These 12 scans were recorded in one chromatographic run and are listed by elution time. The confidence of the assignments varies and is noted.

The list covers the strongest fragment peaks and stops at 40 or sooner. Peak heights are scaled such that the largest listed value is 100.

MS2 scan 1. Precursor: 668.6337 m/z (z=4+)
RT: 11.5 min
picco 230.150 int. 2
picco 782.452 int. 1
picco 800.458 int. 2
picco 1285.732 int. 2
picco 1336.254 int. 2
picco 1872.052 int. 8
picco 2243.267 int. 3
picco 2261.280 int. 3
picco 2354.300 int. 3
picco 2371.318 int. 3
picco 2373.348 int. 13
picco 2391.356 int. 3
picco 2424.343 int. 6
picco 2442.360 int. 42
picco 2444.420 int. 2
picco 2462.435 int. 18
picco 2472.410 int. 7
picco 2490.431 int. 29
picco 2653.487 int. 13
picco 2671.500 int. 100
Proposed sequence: TKAQKKDGKKRKRSRKESYSVY
Confidence: 0.90
Other candidates: nothing close
Modifications: none | Chemical formula: C115H199N39O34 | Precursor error: +0.6 ppm | Share of listed intensity explained: 93% | Observed mass: 2670.506 Da | Residues the ladder does not order: K5-D7, G8-S20
Annotated peaks:
picco 230.150 int. 2 = b2
picco 782.452 int. 1 = b7-18
picco 800.458 int. 2 = b7
picco 1285.732 int. 2 = y21^2
picco 1336.254 int. 2 = prec^2
picco 1872.052 int. 8 = y15
picco 2243.267 int. 3 = y18
picco 2261.280 int. 3 = n/a
picco 2354.300 int. 3 = y19-17
picco 2371.318 int. 3 = y19
picco 2373.348 int. 13 = b20-18
picco 2391.356 int. 3 = b20
picco 2424.343 int. 6 = y20-18
picco 2442.360 int. 42 = y20
picco 2444.420 int. 2 = n/a
picco 2462.435 int. 18 = a21
picco 2472.410 int. 7 = b21-18
picco 2490.431 int. 29 = b21
picco 2653.487 int. 13 = n/a
picco 2671.500 int. 100 = prec

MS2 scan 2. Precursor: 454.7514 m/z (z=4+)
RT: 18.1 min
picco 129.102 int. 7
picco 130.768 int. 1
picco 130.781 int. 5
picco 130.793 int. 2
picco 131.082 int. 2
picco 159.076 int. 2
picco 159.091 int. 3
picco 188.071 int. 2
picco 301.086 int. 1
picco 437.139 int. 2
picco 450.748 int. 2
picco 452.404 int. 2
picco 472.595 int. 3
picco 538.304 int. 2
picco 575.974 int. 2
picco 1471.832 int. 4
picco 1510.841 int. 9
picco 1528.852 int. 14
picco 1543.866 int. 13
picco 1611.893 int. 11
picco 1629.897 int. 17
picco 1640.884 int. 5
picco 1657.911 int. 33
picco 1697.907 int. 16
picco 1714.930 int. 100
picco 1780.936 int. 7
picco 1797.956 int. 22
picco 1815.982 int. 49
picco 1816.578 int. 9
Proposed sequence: TGNKIRYNSKRRHW
Confidence: 0.90
Other candidates: nothing close
Modifications: none | Chemical formula: C79H126N30O20 | Precursor error: +0.0 ppm | Share of listed intensity explained: 69% | Observed mass: 1814.976 Da | Residues the ladder does not order: I5-H13
Annotated peaks:
picco 129.102 int. 7 = n/a
picco 130.768 int. 1 = n/a
picco 130.781 int. 5 = n/a
picco 130.793 int. 2 = n/a
picco 131.082 int. 2 = a2
picco 159.076 int. 2 = b2
picco 159.091 int. 3 = immonium W
picco 188.071 int. 2 = n/a
picco 301.086 int. 1 = n/a
picco 437.139 int. 2 = n/a
picco 450.748 int. 2 = n/a
picco 452.404 int. 2 = n/a
picco 472.595 int. 3 = y10^3
picco 538.304 int. 2 = n/a
picco 575.974 int. 2 = n/a
picco 1471.832 int. 4 = n/a
picco 1510.841 int. 9 = n/a
picco 1528.852 int. 14 = n/a
picco 1543.866 int. 13 = y11
picco 1611.893 int. 11 = b13
picco 1629.897 int. 17 = n/a
picco 1640.884 int. 5 = y12-17
picco 1657.911 int. 33 = y12
picco 1697.907 int. 16 = y13-17
picco 1714.930 int. 100 = y13
picco 1780.936 int. 7 = n/a
picco 1797.956 int. 22 = n/a
picco 1815.982 int. 49 = prec
picco 1816.578 int. 9 = n/a

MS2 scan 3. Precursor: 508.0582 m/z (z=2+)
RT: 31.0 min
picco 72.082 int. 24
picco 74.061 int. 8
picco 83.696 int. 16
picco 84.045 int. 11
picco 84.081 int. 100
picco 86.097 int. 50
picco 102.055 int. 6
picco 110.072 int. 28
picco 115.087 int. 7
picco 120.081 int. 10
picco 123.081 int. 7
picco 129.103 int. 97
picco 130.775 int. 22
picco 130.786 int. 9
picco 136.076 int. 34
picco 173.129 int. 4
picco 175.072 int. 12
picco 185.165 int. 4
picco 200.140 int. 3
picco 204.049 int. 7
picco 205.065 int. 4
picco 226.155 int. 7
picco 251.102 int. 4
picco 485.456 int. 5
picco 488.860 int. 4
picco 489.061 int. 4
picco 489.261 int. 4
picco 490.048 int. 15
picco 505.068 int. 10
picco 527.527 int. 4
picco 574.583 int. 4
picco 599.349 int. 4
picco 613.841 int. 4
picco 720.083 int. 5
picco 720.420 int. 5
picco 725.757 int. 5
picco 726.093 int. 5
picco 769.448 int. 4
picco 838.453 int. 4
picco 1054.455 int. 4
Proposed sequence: none found
Observed mass: 1014.102 Da

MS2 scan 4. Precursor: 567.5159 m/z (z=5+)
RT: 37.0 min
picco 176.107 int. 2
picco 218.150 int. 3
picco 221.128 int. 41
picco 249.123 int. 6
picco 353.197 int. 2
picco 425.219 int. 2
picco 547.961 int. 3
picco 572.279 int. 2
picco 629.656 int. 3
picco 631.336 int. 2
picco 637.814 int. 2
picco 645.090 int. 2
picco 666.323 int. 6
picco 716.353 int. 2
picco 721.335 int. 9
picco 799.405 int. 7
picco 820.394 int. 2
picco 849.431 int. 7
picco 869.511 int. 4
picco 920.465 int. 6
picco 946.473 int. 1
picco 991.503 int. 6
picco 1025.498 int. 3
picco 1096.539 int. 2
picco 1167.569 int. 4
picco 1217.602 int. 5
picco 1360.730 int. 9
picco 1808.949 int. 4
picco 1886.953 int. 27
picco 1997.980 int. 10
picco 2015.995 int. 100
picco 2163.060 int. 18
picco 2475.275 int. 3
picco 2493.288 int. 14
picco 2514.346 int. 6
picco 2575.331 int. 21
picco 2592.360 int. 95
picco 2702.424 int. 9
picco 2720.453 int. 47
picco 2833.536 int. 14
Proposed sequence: no peptide assigned
Observed mass: 2832.543 Da

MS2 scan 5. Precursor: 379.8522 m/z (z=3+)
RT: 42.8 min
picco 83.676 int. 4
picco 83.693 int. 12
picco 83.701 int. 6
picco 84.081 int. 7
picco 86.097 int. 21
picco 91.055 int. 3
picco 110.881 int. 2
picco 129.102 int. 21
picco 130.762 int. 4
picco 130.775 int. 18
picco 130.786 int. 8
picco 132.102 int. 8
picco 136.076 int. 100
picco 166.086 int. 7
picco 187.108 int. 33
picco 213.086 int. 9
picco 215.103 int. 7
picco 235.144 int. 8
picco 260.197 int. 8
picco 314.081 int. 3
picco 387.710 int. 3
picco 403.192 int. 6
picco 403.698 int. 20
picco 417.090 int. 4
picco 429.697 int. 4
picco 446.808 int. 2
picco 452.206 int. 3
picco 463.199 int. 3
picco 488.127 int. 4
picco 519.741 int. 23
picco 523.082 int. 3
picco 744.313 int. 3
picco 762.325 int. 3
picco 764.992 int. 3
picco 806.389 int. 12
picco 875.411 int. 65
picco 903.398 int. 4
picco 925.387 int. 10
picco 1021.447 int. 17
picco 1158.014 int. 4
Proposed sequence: none found
Observed mass: 1136.535 Da

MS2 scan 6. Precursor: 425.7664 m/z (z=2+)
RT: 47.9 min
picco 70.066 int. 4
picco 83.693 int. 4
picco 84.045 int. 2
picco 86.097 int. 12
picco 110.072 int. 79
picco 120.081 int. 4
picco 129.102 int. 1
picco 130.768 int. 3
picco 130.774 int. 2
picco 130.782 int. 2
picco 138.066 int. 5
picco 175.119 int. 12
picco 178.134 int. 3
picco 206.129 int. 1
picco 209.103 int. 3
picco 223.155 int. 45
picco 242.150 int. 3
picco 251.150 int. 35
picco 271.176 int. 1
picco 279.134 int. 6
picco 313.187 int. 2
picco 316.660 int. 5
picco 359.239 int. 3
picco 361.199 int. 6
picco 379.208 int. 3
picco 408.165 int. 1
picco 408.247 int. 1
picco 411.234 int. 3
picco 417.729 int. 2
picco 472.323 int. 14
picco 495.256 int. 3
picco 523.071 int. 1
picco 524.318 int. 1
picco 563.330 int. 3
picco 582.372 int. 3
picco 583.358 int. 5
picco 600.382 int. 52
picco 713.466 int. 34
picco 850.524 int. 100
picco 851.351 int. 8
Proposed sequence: unidentified
Observed mass: 849.518 Da

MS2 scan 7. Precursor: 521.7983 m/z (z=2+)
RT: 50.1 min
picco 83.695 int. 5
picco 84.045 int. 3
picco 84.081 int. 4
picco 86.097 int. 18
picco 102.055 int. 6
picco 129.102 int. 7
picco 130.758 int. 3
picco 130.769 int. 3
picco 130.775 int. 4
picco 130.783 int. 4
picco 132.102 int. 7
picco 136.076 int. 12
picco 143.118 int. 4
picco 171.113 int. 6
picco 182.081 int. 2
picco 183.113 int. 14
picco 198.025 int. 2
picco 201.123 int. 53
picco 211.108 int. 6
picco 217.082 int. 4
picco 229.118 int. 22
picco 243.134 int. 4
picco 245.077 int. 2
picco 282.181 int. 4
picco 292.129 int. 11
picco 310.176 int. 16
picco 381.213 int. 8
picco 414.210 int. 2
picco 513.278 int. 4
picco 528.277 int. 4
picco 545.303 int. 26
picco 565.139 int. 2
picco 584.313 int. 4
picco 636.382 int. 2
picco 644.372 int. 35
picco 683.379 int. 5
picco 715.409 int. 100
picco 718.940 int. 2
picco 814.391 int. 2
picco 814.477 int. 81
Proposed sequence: EVVAVRQEL
Confidence: 0.95
Other candidates: nothing close
Modifications: none | Chemical formula: C45H79N13O15 | Precursor error: +0.2 ppm | Share of listed intensity explained: 81% | Protein match: D site-binding protein (DBP, Q10586) | Location: 300-308 | Protein's organism: Homo sapiens | Observed mass: 1041.582 Da | Residues the ladder does not order: E1-V2, R6-E8
Annotated peaks:
picco 83.695 int. 5 = n/a
picco 84.045 int. 3 = immonium E-18
picco 84.081 int. 4 = n/a
picco 86.097 int. 18 = immonium L/I
picco 102.055 int. 6 = a1
picco 129.102 int. 7 = n/a
picco 130.758 int. 3 = n/a
picco 130.769 int. 3 = n/a
picco 130.775 int. 4 = n/a
picco 130.783 int. 4 = n/a
picco 132.102 int. 7 = y1
picco 136.076 int. 12 = n/a
picco 143.118 int. 4 = int. VA-28
picco 171.113 int. 6 = int. VA
picco 182.081 int. 2 = n/a
picco 183.113 int. 14 = n/a
picco 198.025 int. 2 = n/a
picco 201.123 int. 53 = a2
picco 211.108 int. 6 = b2-18
picco 217.082 int. 4 = n/a
picco 229.118 int. 22 = b2
picco 243.134 int. 4 = y2-18
picco 245.077 int. 2 = n/a
picco 282.181 int. 4 = n/a
picco 292.129 int. 11 = n/a
picco 310.176 int. 16 = b3-18
picco 381.213 int. 8 = b4-18
picco 414.210 int. 2 = int. RQE
picco 513.278 int. 4 = int. VRQE
picco 528.277 int. 4 = y4-17
picco 545.303 int. 26 = y4
picco 565.139 int. 2 = n/a
picco 584.313 int. 4 = n/a
picco 636.382 int. 2 = b6-18
picco 644.372 int. 35 = y5
picco 683.379 int. 5 = n/a
picco 715.409 int. 100 = y6
picco 718.940 int. 2 = n/a
picco 814.391 int. 2 = n/a
picco 814.477 int. 81 = y7

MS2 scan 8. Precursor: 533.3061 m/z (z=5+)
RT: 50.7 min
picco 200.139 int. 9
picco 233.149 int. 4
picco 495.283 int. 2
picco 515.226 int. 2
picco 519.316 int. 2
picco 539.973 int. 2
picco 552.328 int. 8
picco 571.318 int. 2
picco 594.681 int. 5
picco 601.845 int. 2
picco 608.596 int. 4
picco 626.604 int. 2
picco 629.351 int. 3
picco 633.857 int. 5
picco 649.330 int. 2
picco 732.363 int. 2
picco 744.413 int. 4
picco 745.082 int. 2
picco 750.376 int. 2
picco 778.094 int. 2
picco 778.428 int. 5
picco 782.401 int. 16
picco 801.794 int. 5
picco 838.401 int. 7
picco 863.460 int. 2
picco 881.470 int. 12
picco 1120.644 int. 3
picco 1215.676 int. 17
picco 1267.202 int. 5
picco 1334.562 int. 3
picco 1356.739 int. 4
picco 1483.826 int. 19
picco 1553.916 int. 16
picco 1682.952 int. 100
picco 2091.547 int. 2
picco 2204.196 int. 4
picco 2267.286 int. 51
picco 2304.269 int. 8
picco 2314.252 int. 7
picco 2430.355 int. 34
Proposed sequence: AKKGGEKKKGRSAINEVVTREYTI
Confidence: 0.90
Other candidates: nothing close
Modifications: none | Chemical formula: C115H200N36O36 | Precursor error: +0.6 ppm | Share of listed intensity explained: 71% | Protein match: Large ribosomal subunit protein eL31 (RPL31, P62899) | Location: 4-27 | Protein's organism: Homo sapiens | Observed mass: 2661.494 Da | Residues the ladder does not order: A1-K2, K3-E6, K7-N15, T19-E21, T23-I24
Annotated peaks:
picco 200.139 int. 9 = b2
picco 233.149 int. 4 = y2
picco 495.283 int. 2 = n/a
picco 515.226 int. 2 = n/a
picco 519.316 int. 2 = n/a
picco 539.973 int. 2 = n/a
picco 552.328 int. 8 = n/a
picco 571.318 int. 2 = b6
picco 594.681 int. 5 = b17^3
picco 601.845 int. 2 = n/a
picco 608.596 int. 4 = n/a
picco 626.604 int. 2 = n/a
picco 629.351 int. 3 = n/a
picco 633.857 int. 5 = n/a
picco 649.330 int. 2 = n/a
picco 732.363 int. 2 = n/a
picco 744.413 int. 4 = n/a
picco 745.082 int. 2 = n/a
picco 750.376 int. 2 = n/a
picco 778.094 int. 2 = n/a
picco 778.428 int. 5 = n/a
picco 782.401 int. 16 = y6
picco 801.794 int. 5 = n/a
picco 838.401 int. 7 = n/a
picco 863.460 int. 2 = y7-18
picco 881.470 int. 12 = y7
picco 1120.644 int. 3 = n/a
picco 1215.676 int. 17 = b22^2
picco 1267.202 int. 5 = n/a
picco 1334.562 int. 3 = n/a
picco 1356.739 int. 4 = n/a
picco 1483.826 int. 19 = n/a
picco 1553.916 int. 16 = b15
picco 1682.952 int. 100 = b16
picco 2091.547 int. 2 = n/a
picco 2204.196 int. 4 = y19-17
picco 2267.286 int. 51 = b21
picco 2304.269 int. 8 = n/a
picco 2314.252 int. 7 = n/a
picco 2430.355 int. 34 = b22

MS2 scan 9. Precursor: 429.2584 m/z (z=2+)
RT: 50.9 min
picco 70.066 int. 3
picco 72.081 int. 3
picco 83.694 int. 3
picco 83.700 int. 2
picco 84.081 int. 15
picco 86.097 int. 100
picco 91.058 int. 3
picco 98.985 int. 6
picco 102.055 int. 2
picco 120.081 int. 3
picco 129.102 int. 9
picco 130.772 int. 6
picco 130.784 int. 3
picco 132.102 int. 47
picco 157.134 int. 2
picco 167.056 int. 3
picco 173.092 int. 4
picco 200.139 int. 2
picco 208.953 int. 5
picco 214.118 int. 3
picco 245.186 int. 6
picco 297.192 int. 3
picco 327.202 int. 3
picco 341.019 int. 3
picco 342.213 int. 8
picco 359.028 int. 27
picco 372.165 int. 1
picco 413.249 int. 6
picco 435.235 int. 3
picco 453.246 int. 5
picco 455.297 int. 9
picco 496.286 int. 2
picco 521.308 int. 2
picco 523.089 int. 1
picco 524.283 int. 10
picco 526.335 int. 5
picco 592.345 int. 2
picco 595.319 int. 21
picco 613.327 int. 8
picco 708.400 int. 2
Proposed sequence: KALAAAEAI
Confidence: 0.70
Other candidates: other [0.30]
Observed mass: 856.502 Da
Annotated peaks:
picco 70.066 int. 3 = n/a
picco 72.081 int. 3 = n/a
picco 83.694 int. 3 = n/a
picco 83.700 int. 2 = n/a
picco 84.081 int. 15 = immonium K-17
picco 86.097 int. 100 = immonium L/I
picco 91.058 int. 3 = n/a
picco 98.985 int. 6 = n/a
picco 102.055 int. 2 = immonium E
picco 120.081 int. 3 = n/a
picco 129.102 int. 9 = n/a
picco 130.772 int. 6 = n/a
picco 130.784 int. 3 = n/a
picco 132.102 int. 47 = y1
picco 157.134 int. 2 = n/a
picco 167.056 int. 3 = n/a
picco 173.092 int. 4 = n/a
picco 200.139 int. 2 = b2
picco 208.953 int. 5 = n/a
picco 214.118 int. 3 = int. AAA
picco 245.186 int. 6 = n/a
picco 297.192 int. 3 = n/a
picco 327.202 int. 3 = int. ALAA
picco 341.019 int. 3 = n/a
picco 342.213 int. 8 = n/a
picco 359.028 int. 27 = n/a
picco 372.165 int. 1 = n/a
picco 413.249 int. 6 = n/a
picco 435.235 int. 3 = n/a
picco 453.246 int. 5 = n/a
picco 455.297 int. 9 = b5
picco 496.286 int. 2 = n/a
picco 521.308 int. 2 = n/a
picco 523.089 int. 1 = n/a
picco 524.283 int. 10 = n/a
picco 526.335 int. 5 = b6
picco 592.345 int. 2 = n/a
picco 595.319 int. 21 = n/a
picco 613.327 int. 8 = n/a
picco 708.400 int. 2 = b8-18

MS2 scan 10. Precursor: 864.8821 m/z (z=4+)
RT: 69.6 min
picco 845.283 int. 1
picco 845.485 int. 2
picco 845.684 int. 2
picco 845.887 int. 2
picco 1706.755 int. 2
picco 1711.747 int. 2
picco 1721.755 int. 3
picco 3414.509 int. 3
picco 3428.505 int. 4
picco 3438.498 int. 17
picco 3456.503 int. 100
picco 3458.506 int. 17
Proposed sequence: no peptide assigned
Observed mass: 3455.499 Da

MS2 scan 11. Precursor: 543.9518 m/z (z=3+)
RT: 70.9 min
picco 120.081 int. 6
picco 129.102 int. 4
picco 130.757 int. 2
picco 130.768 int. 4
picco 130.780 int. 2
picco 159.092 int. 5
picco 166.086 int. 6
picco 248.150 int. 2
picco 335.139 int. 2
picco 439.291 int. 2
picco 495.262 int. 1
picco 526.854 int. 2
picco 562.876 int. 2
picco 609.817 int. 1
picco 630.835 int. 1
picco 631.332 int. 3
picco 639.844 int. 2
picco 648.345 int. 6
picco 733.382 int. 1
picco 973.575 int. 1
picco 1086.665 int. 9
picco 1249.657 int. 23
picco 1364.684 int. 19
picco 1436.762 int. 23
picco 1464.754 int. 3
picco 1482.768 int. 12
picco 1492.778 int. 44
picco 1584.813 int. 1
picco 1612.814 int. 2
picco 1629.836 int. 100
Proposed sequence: HKDWQRRVATWF
Confidence: 0.90
Other candidates: nothing close
Modifications: none | Chemical formula: C76H108N24O17 | Precursor error: +0.7 ppm | Share of listed intensity explained: 82% | Protein match: Large ribosomal subunit protein eL13 (RPL13, P26373) | Location: 15-26 | Protein's organism: Homo sapiens | Observed mass: 1628.834 Da | Residues the ladder does not order: W4-T10
Annotated peaks:
picco 120.081 int. 6 = immonium F
picco 129.102 int. 4 = n/a
picco 130.757 int. 2 = n/a
picco 130.768 int. 4 = n/a
picco 130.780 int. 2 = n/a
picco 159.092 int. 5 = immonium W
picco 166.086 int. 6 = y1
picco 248.150 int. 2 = b2-18
picco 335.139 int. 2 = n/a
picco 439.291 int. 2 = n/a
picco 495.262 int. 1 = b7-18^2
picco 526.854 int. 2 = n/a
picco 562.876 int. 2 = n/a
picco 609.817 int. 1 = n/a
picco 630.835 int. 1 = b10-18^2
picco 631.332 int. 3 = b10-17^2
picco 639.844 int. 2 = b10^2
picco 648.345 int. 6 = n/a
picco 733.382 int. 1 = n/a
picco 973.575 int. 1 = n/a
picco 1086.665 int. 9 = n/a
picco 1249.657 int. 23 = y9
picco 1364.684 int. 19 = y10
picco 1436.762 int. 23 = a11
picco 1464.754 int. 3 = b11
picco 1482.768 int. 12 = n/a
picco 1492.778 int. 44 = y11
picco 1584.813 int. 1 = n/a
picco 1612.814 int. 2 = n/a
picco 1629.836 int. 100 = prec

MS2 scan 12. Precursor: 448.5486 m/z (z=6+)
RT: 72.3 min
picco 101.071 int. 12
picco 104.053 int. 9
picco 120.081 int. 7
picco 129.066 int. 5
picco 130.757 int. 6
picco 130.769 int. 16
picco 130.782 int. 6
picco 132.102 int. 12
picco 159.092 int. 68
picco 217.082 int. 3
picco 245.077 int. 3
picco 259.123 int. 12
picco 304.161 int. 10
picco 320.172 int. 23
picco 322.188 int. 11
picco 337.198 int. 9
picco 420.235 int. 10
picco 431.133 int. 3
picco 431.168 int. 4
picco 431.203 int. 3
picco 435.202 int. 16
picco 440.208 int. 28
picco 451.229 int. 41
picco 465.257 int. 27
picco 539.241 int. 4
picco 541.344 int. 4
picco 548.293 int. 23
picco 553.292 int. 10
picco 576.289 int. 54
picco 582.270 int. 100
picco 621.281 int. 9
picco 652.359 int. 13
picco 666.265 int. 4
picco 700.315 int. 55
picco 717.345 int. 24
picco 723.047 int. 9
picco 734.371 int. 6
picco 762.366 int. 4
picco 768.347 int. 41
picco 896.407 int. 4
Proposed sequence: unidentified
Observed mass: 2685.248 Da

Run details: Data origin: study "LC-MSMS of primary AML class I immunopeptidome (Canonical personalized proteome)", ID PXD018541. The analysed material came from Homo sapiens. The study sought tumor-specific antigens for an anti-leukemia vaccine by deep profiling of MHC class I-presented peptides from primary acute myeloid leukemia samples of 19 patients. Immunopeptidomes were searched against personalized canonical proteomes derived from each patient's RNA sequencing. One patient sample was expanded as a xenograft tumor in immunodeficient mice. Sample details: material: leukemic blasts; clinical group: acute myeloid leukemia; extract: MHC class I peptides. The analysis was done without digesting the sample with a protease. Instrument | Q Exactive HF.